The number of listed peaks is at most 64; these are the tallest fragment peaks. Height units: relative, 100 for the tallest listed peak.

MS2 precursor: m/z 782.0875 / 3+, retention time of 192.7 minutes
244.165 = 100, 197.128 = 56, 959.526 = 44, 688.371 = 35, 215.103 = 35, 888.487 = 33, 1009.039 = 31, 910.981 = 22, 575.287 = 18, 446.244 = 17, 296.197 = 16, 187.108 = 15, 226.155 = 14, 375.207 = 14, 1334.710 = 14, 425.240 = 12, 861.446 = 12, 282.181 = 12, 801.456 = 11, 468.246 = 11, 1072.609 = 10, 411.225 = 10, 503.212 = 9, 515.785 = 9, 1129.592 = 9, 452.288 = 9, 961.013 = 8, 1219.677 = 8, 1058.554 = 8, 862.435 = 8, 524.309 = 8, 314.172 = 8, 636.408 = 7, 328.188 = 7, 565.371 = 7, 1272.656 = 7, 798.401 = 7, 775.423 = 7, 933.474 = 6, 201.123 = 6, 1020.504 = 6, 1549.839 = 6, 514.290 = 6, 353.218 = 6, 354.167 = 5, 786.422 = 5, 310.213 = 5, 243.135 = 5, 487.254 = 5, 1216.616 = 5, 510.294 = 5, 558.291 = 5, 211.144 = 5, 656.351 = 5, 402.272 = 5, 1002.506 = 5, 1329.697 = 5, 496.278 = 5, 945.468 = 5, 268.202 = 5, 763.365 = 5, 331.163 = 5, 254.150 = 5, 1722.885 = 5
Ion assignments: 244.165 = y(2) +PK, 375.207 = y(3) +M, 446.244 = y(4) +A, 575.287 = y(5) +E, 688.371 = y(6) +I, 801.456 = y(7) +L, 888.487 = y(8) +S, 959.526 = y(9) +A, 1072.609 = y(10) +L, 1219.677 = y(11) +F, 1334.710 = y(12) +D, 1549.839 = y(14) +SK, 775.423 = y(14)(2+), 861.446 = y(16)(2+) +GD, 910.981 = y(17)(2+) +V, 1009.039 = y(19)(2+) +PV, 215.103 = b(2) +VD, 328.188 = b(3) +L, 425.240 = b(4) +P, 524.309 = b(5) +V, 1272.656 = b(12), 226.155 = y(2)-H2O, 187.108 = a(2), 197.128 = int PV, 201.123 = int SL, 211.144 = int LP, 243.135 = int IE, 296.197 = int PVV, 310.213 = int LPV, 314.172 = int IEA, 331.163 = int DSK, 353.218 = int PVVG, 468.246 = int PVVGD
Interpretation: VDLPVVGDSKDFLASLIEAMPK [very high]
Chemical formula: C106H174N24O33S; Theoretical neutral mass: 2343.2396 Da; Precursor mass error: +0.5 ppm; Matched intensity: 75%; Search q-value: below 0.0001; Taxon: Chlorobaculum tepidum; Stretches of unproven order: V1-D2, G7-D8, S9-K10, P21-K22

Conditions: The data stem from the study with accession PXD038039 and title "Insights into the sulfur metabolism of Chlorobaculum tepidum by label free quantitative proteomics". The sample was taken from Chlorobaculum tepidum TLS. The sample: material: whole cell lysate; time: 40 hours post incubation. Proteins were subjected to digestion with trypsin. Fragmentation = HCD.